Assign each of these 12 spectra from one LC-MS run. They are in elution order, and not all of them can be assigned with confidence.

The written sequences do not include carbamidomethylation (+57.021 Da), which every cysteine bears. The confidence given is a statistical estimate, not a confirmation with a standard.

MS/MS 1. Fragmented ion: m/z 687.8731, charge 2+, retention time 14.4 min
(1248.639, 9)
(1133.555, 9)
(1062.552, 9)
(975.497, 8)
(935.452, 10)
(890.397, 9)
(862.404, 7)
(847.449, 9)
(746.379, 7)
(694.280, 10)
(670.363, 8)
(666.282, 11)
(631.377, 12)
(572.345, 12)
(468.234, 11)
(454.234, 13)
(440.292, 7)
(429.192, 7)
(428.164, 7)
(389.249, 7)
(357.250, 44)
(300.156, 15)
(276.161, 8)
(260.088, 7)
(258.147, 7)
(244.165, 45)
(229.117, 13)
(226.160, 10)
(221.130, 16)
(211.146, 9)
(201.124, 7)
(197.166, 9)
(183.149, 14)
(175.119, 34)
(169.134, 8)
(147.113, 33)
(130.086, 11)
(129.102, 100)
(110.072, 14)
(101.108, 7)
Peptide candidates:
  KISSD[Dehydrated]LDGHPVPK [15%]
  KISSDLD[Dehydrated]GHPVPK [15%]
  KIS[Dehydrated]SDLDGHPVPK [5%]
  KISS[Dehydrated]DLDGHPVPK [5%]
The doubt is over which residue is modified.
Neutral mass: 1373.732 Da
Fragment annotation under the best match:
ion	m/z
y1+	147.113
y2+	244.165
y4+	440.292
y11+	1133.555
b9+	935.452
b9++	468.234
y1-H2O+	129.102
y1-NH3+	130.086
a1+	101.108
immonium H	110.072

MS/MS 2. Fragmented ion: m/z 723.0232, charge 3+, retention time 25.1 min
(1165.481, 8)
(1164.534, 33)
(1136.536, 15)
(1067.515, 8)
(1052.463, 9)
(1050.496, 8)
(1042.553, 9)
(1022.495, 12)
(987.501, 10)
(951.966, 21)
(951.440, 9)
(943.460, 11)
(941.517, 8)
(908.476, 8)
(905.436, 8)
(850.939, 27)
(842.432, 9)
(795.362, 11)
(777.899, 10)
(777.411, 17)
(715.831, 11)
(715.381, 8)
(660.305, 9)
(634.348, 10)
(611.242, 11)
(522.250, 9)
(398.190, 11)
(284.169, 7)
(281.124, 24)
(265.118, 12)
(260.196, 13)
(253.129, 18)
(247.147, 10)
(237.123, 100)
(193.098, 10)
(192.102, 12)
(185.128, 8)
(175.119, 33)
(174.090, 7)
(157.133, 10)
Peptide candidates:
  TYSDFGTQAHTGQLQ[Deamidated]SIRR [45%]
  TYSDFGTQAHTGQ[Deamidated]LQSIRR [40%]
The doubt is over which residue is modified.
Organism: Mus musculus
Neutral mass: 2166.048 Da
Fragment annotation under the best match:
ion	m/z
y1+	175.119
y11++	634.348
y14++	777.411
y15++	850.939
y17++	951.966
b2+	265.118
y8-NH3+	941.517
y9-NH3+	1042.553
y15-NH3++	842.432
y17-NH3++	943.460
a2+	237.123

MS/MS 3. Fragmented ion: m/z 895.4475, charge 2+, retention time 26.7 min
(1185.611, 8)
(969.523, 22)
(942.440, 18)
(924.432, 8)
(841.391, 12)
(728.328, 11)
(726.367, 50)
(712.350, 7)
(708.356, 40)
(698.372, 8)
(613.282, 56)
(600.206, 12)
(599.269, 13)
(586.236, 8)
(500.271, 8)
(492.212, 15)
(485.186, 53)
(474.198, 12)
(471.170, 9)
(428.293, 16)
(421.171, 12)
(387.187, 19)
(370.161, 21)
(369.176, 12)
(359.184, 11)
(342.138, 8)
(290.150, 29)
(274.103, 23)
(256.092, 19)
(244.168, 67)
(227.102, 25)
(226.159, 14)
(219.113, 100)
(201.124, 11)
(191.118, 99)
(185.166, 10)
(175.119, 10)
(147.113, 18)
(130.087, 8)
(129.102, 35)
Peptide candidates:
  AFASDITDPEE[Methyl]DKIPK [20%]
  AFASDITDPE[Methyl]EDKIPK [20%]
The doubt is over which residue is modified.
Neutral mass: 1788.880 Da
Fragment annotation under the best match:
ion	m/z
y1+	147.113
y2+	244.168
y8+	969.523
y10+	1185.611
b2+	219.113
b3+	290.150
b5+	492.212
y1-H2O+	129.102
y1-NH3+	130.087
b5-H2O+	474.198
a2+	191.118
int. PE	227.102
int. ASD-H2O	256.092
int. ASD	274.103
int. E[Methyl]DK-H2O	369.176
int. PEE[Methyl]	370.161
int. E[Methyl]DK	387.187
int. FASD	421.171
int. DPEE[Methyl]	485.186
int. E[Methyl]DKI	500.271
int. PEE[Methyl]DK	613.282
int. PEE[Methyl]DKI	726.367

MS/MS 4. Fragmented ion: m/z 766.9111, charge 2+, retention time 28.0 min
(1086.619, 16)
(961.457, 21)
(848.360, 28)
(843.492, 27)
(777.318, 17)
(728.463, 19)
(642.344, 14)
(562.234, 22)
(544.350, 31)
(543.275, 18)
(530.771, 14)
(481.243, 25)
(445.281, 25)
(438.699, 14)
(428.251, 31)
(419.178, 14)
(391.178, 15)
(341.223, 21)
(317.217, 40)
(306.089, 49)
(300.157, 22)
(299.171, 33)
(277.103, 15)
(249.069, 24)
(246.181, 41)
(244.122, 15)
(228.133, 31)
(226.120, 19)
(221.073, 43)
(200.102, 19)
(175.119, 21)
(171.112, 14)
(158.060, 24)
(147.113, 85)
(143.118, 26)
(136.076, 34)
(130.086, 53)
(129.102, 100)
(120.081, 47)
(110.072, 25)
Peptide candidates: unidentified
Neutral mass: 1531.808 Da

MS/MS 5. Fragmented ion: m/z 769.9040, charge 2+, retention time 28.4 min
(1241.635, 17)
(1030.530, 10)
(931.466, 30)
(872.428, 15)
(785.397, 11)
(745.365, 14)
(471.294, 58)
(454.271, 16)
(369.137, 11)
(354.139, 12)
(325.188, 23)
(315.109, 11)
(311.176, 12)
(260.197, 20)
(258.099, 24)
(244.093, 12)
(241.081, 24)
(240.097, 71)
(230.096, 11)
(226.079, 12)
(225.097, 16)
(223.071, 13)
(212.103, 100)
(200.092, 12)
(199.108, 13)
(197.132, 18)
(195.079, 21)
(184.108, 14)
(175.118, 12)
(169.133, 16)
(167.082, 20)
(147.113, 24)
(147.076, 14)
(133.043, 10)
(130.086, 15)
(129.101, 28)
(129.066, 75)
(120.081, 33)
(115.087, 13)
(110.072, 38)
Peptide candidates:
  VPTPNVSVVD[Dehydrated]LTCR [25%]
  VPTPNVSVVDLT[Dehydrated]CR [15%]
The doubt is over which residue is modified.
Neutral mass: 1537.793 Da
Fragment annotation under the best match:
ion	m/z
y1+	175.118
y6+	745.365
y8+	931.466
y9+	1030.530
y11+	1241.635
b2+	197.132
a2+	169.133
immonium C(cam)	133.043

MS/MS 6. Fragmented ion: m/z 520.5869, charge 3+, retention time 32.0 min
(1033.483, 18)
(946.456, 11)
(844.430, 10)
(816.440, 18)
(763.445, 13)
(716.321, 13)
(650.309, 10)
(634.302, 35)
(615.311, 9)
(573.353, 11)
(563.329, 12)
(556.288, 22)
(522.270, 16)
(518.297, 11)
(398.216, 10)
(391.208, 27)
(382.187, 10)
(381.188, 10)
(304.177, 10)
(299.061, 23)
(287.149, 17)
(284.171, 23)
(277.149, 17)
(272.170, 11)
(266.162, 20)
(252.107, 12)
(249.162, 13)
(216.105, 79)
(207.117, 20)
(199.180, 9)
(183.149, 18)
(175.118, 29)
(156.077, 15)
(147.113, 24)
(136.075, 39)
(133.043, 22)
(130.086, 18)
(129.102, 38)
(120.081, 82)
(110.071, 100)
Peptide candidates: none found
Neutral mass: 1558.739 Da

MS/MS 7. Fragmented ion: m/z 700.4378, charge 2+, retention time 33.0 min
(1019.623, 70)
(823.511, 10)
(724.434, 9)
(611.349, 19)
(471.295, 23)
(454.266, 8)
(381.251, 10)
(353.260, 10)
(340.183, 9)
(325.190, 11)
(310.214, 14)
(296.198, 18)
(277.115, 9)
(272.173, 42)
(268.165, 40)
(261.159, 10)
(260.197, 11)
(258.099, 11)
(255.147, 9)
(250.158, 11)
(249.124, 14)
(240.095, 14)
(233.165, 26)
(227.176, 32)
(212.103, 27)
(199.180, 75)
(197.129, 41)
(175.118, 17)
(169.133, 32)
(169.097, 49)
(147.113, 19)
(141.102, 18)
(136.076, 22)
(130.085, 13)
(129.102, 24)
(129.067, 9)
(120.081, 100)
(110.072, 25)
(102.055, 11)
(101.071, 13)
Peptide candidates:
  APVLPVVLPLQ[Deamidated]PR [95%]
Explained intensity: 37%
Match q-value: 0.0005
Organism: Mus musculus
Neutral mass: 1398.861 Da
Order not fixed by the main ion series: A1-P2, P5-V6, P9-Q11
Fragment annotation:
ion	m/z
y1+	175.118
y2+	272.173
y5+	611.349
y6+	724.434
y7+	823.511
y9+	1019.623
b2+	169.097
b3+	268.165
b4+	381.251
y2-NH3+	255.147
b3-H2O+	250.158
a2+	141.102
int. PVV	296.198
int. PVL	310.214
int. PLQ[Deamidated]	340.183

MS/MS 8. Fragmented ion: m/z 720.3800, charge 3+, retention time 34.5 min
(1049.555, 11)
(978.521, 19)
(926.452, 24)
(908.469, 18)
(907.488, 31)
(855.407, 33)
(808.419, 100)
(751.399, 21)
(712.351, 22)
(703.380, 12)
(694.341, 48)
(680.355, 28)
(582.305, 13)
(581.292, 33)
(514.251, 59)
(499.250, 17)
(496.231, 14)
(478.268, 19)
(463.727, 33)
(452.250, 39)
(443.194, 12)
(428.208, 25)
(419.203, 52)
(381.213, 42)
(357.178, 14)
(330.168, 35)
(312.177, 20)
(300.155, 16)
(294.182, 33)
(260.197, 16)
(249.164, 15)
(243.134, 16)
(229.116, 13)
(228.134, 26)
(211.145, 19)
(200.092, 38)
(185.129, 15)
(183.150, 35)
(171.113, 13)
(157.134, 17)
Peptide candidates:
  LAPITSDPTE[Methyl]AAAVGAVEASFK [75%]
Neutral mass: 2158.118 Da
Fragment annotation:
ion	m/z
y2+	294.182
y3+	381.213
y4+	452.250
y5+	581.292
y6+	680.355
y7+	751.399
y8+	808.419
y9+	907.488
y10+	978.521
y11+	1049.555
b2+	185.129
a2+	157.134
int. AVG	228.134
int. AVE	300.155
int. E[Methyl]AAA	357.178
int. PITSD	514.251

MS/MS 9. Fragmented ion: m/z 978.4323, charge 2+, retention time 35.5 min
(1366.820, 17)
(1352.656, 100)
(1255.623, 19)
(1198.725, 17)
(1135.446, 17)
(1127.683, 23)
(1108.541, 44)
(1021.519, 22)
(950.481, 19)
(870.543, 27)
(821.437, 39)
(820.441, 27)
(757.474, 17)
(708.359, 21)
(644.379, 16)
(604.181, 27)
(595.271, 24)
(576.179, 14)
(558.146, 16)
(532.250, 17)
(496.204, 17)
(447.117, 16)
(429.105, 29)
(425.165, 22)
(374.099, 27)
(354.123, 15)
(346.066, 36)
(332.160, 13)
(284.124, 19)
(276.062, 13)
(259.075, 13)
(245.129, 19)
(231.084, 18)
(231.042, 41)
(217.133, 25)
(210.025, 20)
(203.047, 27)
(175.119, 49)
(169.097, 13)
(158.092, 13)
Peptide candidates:
  M[Oxidation]E[Dehydrated]DTEPFSAELLSAMMR [80%]
  M[Oxidation]ED[Dehydrated]TEPFSAELLSAMMR [10%]
The doubt is over which residue is modified.
Organism: Mus musculus
Neutral mass: 1954.850 Da
Fragment annotation under the best match:
ion	m/z
y1+	175.119
y5+	595.271
y6+	708.359
y7+	821.437
y8+	950.481
y9+	1021.519
y10+	1108.541
y11+	1255.623
y12+	1352.656
b2+	259.075
b3+	374.099
b5+	604.181
b10+	1135.446
y1-NH3+	158.092
a2+	231.084
int. PF-CO	217.133
int. PF	245.129
int. PFS	332.160

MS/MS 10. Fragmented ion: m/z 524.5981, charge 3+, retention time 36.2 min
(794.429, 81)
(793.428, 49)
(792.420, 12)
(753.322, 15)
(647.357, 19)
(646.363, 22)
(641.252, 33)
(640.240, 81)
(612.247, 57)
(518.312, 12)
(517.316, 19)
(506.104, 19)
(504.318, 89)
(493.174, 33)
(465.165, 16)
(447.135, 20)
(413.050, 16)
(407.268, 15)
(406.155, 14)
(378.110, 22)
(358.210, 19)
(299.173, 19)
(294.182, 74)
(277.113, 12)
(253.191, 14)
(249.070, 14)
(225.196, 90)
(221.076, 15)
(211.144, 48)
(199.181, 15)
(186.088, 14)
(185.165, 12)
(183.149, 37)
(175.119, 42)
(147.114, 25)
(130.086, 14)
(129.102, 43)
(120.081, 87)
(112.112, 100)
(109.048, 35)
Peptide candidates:
  M[Oxidation]FE[Dehydrated]SFIESVPLFK [30%]
  M[Oxidation]FES[Dehydrated]FIESVPLFK [25%]
  M[Oxidation]FESFIE[Dehydrated]SVPLFK [20%]
  M[Oxidation]FESFIES[Dehydrated]VPLFK [15%]
The doubt is over which residue is modified.
Organism: Mus musculus
Neutral mass: 1570.772 Da
Fragment annotation under the best match:
ion	m/z
y1+	147.114
y2+	294.182
y3+	407.268
y4+	504.318
b4+	493.174
b5+	640.240
b6+	753.322
y1-H2O+	129.102
y1-NH3+	130.086
a5+	612.247
int. PLF	358.210
immonium F	120.081

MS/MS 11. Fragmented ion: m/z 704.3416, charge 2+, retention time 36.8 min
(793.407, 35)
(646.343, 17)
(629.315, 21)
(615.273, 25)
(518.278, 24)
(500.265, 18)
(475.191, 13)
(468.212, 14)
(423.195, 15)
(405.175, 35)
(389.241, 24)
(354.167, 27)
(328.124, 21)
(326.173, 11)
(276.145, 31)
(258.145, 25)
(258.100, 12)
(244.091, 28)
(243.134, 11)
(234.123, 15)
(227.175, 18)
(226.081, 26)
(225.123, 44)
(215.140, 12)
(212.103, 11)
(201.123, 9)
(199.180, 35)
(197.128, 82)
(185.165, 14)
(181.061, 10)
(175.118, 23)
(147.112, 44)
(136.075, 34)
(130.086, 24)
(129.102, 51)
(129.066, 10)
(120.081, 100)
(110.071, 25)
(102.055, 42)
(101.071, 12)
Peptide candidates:
  ELE[Dehydrated]NFFQELEK [75%]
Neutral mass: 1406.669 Da
Fragment annotation:
ion	m/z
y1+	147.112
y3+	389.241
y4+	518.278
y5+	646.343
y6+	793.407
b2+	243.134
b3+	354.167
b4+	468.212
b5+	615.273
y1-H2O+	129.102
y1-NH3+	130.086
y2-H2O+	258.145
y4-H2O+	500.265
y5-NH3+	629.315
b2-H2O+	225.123
a1+	102.055
a2+	215.140
a3+	326.173
int. E[Dehydrated]N	226.081
int. FQE	405.175
immonium Q	101.071
immonium F	120.081

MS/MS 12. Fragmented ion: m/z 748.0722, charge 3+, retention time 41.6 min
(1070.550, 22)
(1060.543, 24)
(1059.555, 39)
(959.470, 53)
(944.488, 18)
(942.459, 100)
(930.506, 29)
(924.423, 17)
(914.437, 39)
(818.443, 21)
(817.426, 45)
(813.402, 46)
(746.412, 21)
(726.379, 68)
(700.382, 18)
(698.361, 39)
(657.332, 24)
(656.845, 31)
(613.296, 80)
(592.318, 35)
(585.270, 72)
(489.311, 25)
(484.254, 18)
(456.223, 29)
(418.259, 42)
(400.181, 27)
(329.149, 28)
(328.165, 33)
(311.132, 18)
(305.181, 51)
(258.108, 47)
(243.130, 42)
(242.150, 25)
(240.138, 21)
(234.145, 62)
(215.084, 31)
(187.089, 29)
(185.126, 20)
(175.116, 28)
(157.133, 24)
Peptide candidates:
  M[Oxidation]LLQE[Dehydrated]LSEKLELAEQALASK [60%]
  M[Oxidation]LLQELSE[Dehydrated]KLELAEQALASK [10%]
  M[Oxidation]LLQELS[Dehydrated]EKLELAEQALASK [5%]
The doubt is over which residue is modified.
Neutral mass: 2241.195 Da
Fragment annotation under the best match:
ion	m/z
y2+	234.145
y3+	305.181
y4+	418.259
y5+	489.311
y7+	746.412
y8+	817.426
y9+	930.506
y10+	1059.555
b5+	613.296
b6+	726.379
b7+	813.402
b8+	942.459
b9+	1070.550
b10++	592.318
b11++	656.845
b4-H2O+	484.254
int. LA-CO	157.133
int. LA	185.126
int. LQ	242.150
int. EQ	258.108
int. AEQA	400.181

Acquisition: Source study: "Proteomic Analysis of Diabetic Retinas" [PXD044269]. This sample is of Mus musculus origin. The sample was digested using trypsin. Measured on LTQ Orbitrap Velos (HCD).